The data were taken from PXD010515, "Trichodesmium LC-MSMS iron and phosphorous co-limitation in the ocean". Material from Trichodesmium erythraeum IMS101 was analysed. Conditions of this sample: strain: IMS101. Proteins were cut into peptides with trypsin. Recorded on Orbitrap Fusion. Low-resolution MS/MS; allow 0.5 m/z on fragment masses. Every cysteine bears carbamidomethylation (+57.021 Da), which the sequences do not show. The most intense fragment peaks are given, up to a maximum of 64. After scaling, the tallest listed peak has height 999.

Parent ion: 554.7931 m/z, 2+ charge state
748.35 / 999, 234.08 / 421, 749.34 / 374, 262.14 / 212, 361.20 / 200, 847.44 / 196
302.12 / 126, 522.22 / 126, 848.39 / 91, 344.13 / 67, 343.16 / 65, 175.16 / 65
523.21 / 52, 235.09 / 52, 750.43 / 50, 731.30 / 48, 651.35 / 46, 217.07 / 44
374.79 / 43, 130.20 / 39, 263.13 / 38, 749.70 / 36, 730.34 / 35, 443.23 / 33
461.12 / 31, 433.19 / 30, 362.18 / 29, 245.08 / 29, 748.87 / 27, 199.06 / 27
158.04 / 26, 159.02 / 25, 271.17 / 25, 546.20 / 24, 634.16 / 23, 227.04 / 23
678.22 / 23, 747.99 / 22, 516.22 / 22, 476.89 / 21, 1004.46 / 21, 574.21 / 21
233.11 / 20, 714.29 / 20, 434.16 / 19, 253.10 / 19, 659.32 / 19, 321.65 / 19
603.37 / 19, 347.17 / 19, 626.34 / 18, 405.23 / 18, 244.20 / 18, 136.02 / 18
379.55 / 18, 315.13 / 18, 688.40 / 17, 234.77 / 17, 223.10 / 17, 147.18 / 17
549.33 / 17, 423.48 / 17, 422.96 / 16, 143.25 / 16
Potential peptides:
1) NFVPESFIR	99%
Chemical formula: C52H77N13O14 | Calculated mass: 1107.5713 Da | Matched intensity: 65% | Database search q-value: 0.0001 | From protein: Sulfatase-modifying factor enzyme-like domain-containing protein (Tery_2415, Q112E2) | Protein positions: 121-129 | Measured neutral mass: 1107.572 Da | Order not shown by the fragments: N1-F2, S6-I8
Fragment matches:
y(1)-NH3 158.04
y(1) 175.16
a(2) 234.08
b(2)-NH3 245.08
b(2) 262.14
y(2)-NH3 271.17
b(3)-H2O 343.16
b(3)-NH3 344.13
b(3) 361.20
b(3) isotope 362.18
y(6)++ 374.79
y(4) 522.22
y(4) isotope 523.21
y(5) 651.35
y(6)-H2O 730.34
y(6)-NH3 731.30
y(6) 748.35
y(7) 847.44
y(7) isotope 848.39